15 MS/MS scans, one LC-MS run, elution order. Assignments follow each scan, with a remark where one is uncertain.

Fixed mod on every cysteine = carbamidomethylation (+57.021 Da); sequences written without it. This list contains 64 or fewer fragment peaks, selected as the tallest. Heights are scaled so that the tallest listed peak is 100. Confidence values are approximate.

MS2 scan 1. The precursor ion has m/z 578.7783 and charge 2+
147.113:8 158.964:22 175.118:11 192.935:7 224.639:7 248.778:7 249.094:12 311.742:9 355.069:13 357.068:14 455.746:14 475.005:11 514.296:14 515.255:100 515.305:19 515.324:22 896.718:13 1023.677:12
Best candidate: no confident match

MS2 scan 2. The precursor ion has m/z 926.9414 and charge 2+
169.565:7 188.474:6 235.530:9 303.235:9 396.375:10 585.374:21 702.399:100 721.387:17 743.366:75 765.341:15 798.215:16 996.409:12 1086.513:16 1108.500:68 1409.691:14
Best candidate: no peptide assigned

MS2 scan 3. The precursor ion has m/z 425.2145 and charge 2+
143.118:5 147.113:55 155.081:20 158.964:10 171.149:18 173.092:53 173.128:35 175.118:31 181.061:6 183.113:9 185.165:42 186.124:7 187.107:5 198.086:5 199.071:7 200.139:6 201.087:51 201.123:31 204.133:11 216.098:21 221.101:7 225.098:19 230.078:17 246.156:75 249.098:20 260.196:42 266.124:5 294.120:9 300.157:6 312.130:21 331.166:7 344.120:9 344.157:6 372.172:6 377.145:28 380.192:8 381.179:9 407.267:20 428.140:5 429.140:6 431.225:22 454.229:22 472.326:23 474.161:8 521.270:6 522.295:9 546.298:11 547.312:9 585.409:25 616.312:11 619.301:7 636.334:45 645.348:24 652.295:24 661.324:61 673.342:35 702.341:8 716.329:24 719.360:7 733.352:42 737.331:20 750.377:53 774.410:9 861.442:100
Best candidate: no peptide assigned

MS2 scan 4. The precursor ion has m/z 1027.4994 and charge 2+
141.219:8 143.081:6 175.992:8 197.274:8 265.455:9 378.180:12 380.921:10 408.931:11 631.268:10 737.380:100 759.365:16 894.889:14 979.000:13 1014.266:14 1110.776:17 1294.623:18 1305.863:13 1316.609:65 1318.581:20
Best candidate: unassigned

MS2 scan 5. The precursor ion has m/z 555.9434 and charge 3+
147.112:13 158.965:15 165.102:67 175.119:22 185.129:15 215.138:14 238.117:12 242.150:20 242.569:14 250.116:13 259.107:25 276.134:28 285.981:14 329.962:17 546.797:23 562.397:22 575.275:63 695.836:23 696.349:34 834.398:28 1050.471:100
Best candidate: FQAGLVSEADKESER [highly likely]
Identified fragments: 175.119 -> y1; 242.150 -> int AGL; 259.107 -> b2-NH3; 276.134 -> b2; 575.275 -> y10²⁺; 695.836 -> y13²⁺; 834.398 -> y7; 1050.471 -> y9

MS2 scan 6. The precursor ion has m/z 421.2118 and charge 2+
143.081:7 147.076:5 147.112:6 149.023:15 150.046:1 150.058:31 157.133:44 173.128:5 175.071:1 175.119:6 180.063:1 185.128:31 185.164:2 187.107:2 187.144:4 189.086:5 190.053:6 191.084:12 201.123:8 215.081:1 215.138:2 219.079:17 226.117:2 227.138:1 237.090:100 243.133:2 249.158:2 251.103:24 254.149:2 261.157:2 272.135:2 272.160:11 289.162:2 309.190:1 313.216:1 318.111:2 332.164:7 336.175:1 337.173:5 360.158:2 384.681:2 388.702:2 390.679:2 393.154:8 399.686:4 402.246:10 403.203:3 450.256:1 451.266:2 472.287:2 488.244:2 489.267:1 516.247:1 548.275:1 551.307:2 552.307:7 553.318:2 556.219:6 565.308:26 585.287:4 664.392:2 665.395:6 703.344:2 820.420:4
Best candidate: none found

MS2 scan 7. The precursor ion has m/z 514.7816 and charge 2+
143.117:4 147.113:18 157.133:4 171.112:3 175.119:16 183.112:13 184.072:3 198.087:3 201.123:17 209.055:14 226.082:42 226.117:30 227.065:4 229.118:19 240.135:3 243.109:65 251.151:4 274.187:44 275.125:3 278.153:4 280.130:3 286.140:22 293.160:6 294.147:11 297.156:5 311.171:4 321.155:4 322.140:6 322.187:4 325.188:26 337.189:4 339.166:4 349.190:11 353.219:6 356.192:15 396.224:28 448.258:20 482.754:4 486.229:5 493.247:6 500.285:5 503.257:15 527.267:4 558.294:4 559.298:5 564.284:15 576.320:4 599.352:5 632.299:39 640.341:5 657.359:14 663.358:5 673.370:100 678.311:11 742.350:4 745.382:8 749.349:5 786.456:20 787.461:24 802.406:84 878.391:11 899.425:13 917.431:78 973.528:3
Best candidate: none found
A peptide near this m/z would explain some peaks: IDGLENDVR/2 at m/z 515.76, with 175.119 -> y1; 229.118 -> b2; 274.187 -> y2; 286.140 -> b3; 503.257 -> y4; 632.299 -> y5; 745.382 -> y6; 802.406 -> y7; 917.431 -> y8

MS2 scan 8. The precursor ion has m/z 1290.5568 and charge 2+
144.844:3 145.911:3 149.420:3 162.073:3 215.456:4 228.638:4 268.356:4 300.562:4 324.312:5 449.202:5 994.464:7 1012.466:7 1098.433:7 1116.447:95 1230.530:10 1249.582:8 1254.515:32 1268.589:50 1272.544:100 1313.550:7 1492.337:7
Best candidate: no peptide assigned

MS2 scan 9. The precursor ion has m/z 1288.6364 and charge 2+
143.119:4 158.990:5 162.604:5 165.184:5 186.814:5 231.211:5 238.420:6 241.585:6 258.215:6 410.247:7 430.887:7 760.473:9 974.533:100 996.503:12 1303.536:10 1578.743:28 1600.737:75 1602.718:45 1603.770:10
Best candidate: no reliable match

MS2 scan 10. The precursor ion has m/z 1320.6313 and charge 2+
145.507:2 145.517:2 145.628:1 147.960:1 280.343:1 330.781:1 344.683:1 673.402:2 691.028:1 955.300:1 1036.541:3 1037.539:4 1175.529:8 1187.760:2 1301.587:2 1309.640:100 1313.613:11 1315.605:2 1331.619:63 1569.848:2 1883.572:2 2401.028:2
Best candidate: unknown

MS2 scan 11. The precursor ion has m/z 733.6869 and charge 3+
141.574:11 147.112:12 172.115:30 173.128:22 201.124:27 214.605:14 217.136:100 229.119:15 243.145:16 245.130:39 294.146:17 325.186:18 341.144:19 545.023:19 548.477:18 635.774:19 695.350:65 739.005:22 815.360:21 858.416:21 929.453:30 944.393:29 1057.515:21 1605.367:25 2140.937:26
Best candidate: none found

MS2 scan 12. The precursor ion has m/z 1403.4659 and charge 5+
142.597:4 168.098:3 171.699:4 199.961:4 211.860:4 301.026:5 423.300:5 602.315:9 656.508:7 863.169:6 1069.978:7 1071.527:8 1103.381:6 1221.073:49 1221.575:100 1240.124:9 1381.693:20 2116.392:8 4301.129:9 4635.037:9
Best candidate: unidentified

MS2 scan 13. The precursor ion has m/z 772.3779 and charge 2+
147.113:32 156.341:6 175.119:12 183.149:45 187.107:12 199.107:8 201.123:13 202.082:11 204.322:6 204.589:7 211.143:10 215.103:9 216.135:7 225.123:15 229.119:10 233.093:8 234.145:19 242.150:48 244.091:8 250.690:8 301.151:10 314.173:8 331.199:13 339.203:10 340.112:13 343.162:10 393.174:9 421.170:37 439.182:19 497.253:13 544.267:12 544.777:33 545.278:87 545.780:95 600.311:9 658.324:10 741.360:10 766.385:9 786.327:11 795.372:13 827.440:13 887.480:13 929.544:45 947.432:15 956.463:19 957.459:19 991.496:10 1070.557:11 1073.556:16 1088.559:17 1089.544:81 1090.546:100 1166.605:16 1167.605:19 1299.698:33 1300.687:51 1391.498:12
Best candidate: no reliable match

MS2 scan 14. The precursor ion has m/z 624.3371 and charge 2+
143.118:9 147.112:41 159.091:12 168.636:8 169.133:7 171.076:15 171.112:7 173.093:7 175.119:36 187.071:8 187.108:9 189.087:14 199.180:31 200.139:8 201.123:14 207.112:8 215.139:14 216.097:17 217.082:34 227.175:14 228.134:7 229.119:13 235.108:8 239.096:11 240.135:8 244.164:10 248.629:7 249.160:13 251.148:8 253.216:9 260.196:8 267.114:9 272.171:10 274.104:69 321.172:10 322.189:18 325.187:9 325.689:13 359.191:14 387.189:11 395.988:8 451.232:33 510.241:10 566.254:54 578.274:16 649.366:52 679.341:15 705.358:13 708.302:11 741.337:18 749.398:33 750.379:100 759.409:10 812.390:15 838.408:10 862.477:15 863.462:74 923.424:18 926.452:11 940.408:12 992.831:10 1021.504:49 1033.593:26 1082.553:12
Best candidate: no confident match

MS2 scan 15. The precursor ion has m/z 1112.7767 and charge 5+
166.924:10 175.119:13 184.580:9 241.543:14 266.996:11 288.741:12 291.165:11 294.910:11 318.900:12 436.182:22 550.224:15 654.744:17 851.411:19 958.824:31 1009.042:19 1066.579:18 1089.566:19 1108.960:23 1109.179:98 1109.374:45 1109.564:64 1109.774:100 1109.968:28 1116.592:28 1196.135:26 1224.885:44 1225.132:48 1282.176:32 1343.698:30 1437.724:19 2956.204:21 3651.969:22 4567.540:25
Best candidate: no peptide assigned

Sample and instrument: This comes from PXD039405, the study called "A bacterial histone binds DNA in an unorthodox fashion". Conditions of this sample: organism: Bdellovibrio bacteriovorus; material: cells; extract: whole cell extract; method: Q Exactive, HCD, 120 min gradient. Cleavage enzyme: trypsin. Fragmentation | HCD.